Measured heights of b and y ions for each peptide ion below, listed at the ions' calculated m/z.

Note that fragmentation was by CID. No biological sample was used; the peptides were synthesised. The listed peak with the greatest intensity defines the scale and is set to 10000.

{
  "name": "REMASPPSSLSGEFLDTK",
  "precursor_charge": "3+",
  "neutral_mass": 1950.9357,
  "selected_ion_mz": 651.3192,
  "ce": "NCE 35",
  "MZ": [572.277, 795.385, 896.436, 528.761, 809.404, 575.261, 623.340, 852.898, 689.348, 903.422, 738.843, 363.187, 732.864, 248.160, 600.788, 665.309, 752.383, 943.430, 476.271, 488.229, 592.296, 448.722, 505.264, 856.398, 1009.520, 898.425, 1056.514, 385.187, 417.191, 428.703, 472.219, 833.903, 244.618, 286.151, 288.134, 548.780, 769.366, 312.174, 336.660, 405.206, 640.822, 672.313, 768.383, 1096.552, 1183.584, 376.695, 1280.637],
  "ab": [10000, 8833, 8701, 6885, 5972, 4546, 4546, 4417, 3247, 2856, 2727, 2598, 2467, 1688, 1688, 1428, 1428, 1169, 1039, 1039, 1039, 909, 909, 779, 779, 649, 649, 519, 519, 519, 519, 519, 390, 390, 390, 390, 390, 260, 260, 260, 260, 260, 260, 260, 260, 130, 130],
  "annotation": ["b11++", "b15++", "y8", "b10++", "y7", "b5", "y5", "b16++", "y13++", "b17++", "b14++", "y3", "y14++", "y2", "b12++", "b13++", "y6", "b9", "y4", "b4", "y11++", "y8++", "y9++", "b8", "y9", "y17++", "b10", "b7++", "b3", "b8++", "b9++", "y16++", "b4++", "b2", "b5++", "y10++", "b7", "y5++", "b6++", "y7++", "y12++", "b6", "y15++", "y10", "y11", "y6++", "y12"]
}

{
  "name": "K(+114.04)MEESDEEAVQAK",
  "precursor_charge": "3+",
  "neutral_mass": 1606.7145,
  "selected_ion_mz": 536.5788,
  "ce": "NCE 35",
  "MZ": [582.230, 516.314, 445.277, 482.190, 546.711, 645.357, 346.208, 695.793, 631.764, 632.271, 417.669, 834.330, 719.303, 374.186, 731.312, 218.150, 387.703, 774.399, 963.372, 503.228, 617.775, 258.661, 488.733, 323.182, 553.254, 1163.452, 316.639, 360.155, 683.296, 889.426, 1092.415],
  "ab": [10000, 8701, 8599, 6499, 6201, 5200, 3401, 2900, 2800, 2800, 2100, 1899, 1600, 1500, 1400, 1100, 1000, 1000, 1000, 900, 800, 500, 500, 400, 300, 300, 200, 200, 200, 200, 100],
  "annotation": ["b9++", "y5", "y4", "b7++", "b8++", "y6", "y3", "b11++", "b10++", "b4", "b6++", "b6", "b5", "b2", "b12++", "y2", "y7++", "y7", "b7", "b3", "y11++", "y5++", "y9++", "y6++", "y10++", "b9", "b4++", "b5++", "y12++", "y8", "b8"]
}

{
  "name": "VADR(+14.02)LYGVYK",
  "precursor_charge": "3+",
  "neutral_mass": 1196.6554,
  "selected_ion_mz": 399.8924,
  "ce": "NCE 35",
  "MZ": [549.801, 514.282, 466.266, 171.113, 366.706, 629.329, 315.168, 456.257, 569.341, 285.174, 310.176],
  "ab": [10000, 8501, 1100, 600, 500, 300, 200, 200, 200, 100, 100],
  "annotation": ["y9++", "y8++", "y4", "b2", "b6++", "y5", "y5++", "b4", "b5", "b5++", "y2"]
}